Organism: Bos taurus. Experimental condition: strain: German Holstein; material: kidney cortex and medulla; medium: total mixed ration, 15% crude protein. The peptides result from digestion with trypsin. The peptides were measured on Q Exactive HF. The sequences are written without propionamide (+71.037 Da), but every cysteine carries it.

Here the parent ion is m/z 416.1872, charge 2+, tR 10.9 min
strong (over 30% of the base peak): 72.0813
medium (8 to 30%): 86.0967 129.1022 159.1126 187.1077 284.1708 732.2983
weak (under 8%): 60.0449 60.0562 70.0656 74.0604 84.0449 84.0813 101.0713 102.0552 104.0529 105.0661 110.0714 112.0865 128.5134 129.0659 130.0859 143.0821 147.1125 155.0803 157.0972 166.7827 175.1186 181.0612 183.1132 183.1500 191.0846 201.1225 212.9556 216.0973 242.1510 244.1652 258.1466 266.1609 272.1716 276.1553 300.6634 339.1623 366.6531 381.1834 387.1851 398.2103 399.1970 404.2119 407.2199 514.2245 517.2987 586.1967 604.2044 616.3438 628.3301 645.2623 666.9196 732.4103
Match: VSMDDHK
Posterior probability: 0.99
Theoretical neutral mass: 830.3593 Da | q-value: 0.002 | Protein: Sodium/potassium-transporting ATPase subunit alpha-1 (ATP1A1, Q08DA1) | Protein positions: 37-43 | Order not fixed by the main ion series: none
Peaks accounted for: 60.0449 -> imm S | 72.0813 -> imm V | 84.0813 -> imm K-NH3 | 104.0529 -> imm M | 110.0714 -> imm H | 129.1022 -> y1-H2O | 130.0859 -> y1-NH3 | 147.1125 -> y1 | 159.1126 -> a2 | 187.1077 -> b2 | 266.1609 -> y2-H2O | 284.1708 -> y2 | 366.6531 -> y6^2 | 381.1834 -> y3-H2O | 399.1970 -> y3 | 514.2245 -> y4 | 645.2623 -> y5 | 732.2983 -> y6